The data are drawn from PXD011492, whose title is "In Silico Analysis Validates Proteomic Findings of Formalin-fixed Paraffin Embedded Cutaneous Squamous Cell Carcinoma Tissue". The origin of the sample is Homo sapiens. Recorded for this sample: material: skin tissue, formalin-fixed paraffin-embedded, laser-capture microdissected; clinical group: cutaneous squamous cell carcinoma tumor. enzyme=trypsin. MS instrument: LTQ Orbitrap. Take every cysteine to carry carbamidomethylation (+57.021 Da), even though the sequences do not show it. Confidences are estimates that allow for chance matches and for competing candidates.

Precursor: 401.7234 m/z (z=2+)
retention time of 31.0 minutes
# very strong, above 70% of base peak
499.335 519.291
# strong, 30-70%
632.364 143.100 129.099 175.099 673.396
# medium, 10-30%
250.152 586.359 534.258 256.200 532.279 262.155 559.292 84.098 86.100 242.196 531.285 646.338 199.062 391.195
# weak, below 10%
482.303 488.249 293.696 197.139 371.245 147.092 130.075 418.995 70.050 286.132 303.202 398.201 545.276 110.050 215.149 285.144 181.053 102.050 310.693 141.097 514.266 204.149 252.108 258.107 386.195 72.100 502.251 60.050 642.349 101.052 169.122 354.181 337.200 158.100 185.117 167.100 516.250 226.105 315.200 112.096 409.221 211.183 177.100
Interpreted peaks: 315.200: SKV internal | 337.200: y6++ | 371.245: y3 | 482.303: y4-NH3 | 499.335: y4 | 531.285: b5 | 586.359: y5 | 673.396: y6
What it could be: {"ESSKVPR": "90%"}
Molecular formula: C33H59N11O12
Calculated monoisotopic mass: 801.4345 Da
Mass error: -2.8 ppm
Explained intensity: 23%
Bonds covered: 5 of 6
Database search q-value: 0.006
Protein: PH and SEC7 domain-containing protein 3 (PSD3, Q9NYI0)
Neutral mass: 801.432 Da